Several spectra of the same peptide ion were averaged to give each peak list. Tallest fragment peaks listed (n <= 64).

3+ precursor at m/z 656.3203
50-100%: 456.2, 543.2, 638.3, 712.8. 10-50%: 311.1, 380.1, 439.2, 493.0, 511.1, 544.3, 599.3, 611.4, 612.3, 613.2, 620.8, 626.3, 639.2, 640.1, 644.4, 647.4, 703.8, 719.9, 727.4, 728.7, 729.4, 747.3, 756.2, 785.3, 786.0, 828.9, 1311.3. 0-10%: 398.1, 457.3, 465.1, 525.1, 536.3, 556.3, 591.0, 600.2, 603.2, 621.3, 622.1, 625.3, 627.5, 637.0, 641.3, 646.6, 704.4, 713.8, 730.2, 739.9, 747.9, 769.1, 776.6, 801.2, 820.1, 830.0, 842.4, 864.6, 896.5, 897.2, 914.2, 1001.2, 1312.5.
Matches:
1) Q[-17.0265]QASLEEQNNDALSPAIR (confidence 99%)
Modified residues: cyclisation to pyroglutamate on Q1; Molecular formula: C81H131N25O32; Calculated monoisotopic mass: 1965.9392 Da; Matched intensity: 58%; Cleavages seen: 11 of 17; Stretches of unproven order: Q1-Q2, P15-R18
Peak assignments: 456.2: y(4)+ | 543.2: y(5)+ | 727.4: y(7)+ | 842.4: y(8)+ | 728.7: y(13)++ | 785.3: y(14)++ | 828.9: y(15)++ | 864.6: y(16)++ | 311.1: b(3)+ | 398.1: b(4)+ | 511.1: b(5)+ | 769.1: b(7)+ | 897.2: b(8)+ | 620.8: b(11)++ | 1311.3: b(12)+ | 712.8: b(13)++ | 756.2: b(14)++ | 439.2: y(4)-NH3+ | 638.3: y(6)-H2O+ | 719.9: y(13)-H2O++ | 380.1: b(4)-H2O+ | 647.4: b(12)-H2O++ | 703.8: b(13)-H2O++ | 747.3: b(14)-H2O++ | 457.3: y(4)+ M+1 | 544.3: y(5)+ M+1 | 1312.5: b(12)+ M+1

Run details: The sample was sourced from Escherichia coli. How were the ions fragmented? By CID. Expect fragment mass errors of up to 0.5 m/z.